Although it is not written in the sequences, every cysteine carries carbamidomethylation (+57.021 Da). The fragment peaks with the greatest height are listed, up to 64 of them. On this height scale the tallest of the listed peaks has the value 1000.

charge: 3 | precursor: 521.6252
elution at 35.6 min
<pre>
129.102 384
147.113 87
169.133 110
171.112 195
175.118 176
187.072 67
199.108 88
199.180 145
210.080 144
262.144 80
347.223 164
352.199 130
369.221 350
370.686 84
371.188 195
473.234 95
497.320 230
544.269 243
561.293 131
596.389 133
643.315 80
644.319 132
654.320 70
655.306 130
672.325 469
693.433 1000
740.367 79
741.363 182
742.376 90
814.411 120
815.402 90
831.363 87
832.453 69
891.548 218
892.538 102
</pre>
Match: KGSEAAQPTPVKPPR (prob. 99%)
Modified residues: none; Molecular formula: C68H115N21O21; Calculated mass: 1561.8576 Da; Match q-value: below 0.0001; Organism: Rattus norvegicus; Observed mass: 1561.854 Da; Order not fixed by the main ion series: K1-A5, P8-T9
Peak assignments: 171.112 internal PT-CO | 175.118 y1 | 199.108 internal PT | 347.223 y6++ | 352.199 y3-NH3 | 369.221 y3 | 473.234 b5 | 497.320 y4 | 544.269 b6 | 596.389 y5 | 654.320 b7-H2O | 655.306 b7-NH3 | 672.325 b7 | 693.433 y6 | 891.548 y8

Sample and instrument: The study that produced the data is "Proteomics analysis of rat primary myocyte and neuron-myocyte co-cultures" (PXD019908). Organism: Rattus norvegicus. The study asks how sympathetic neurons affect cardiomyocyte network dynamics and conduction, using neonatal rat cardiomyocyte monocultures and sympathetic stellate neuron–cardiomyocyte co-cultures. Label-free proteomics compared co-cultures with myocyte monocultures. Only the co-culture runs are in this set. For digestion, trypsin was used. The mass spectrometer used for acquisition was Q Exactive.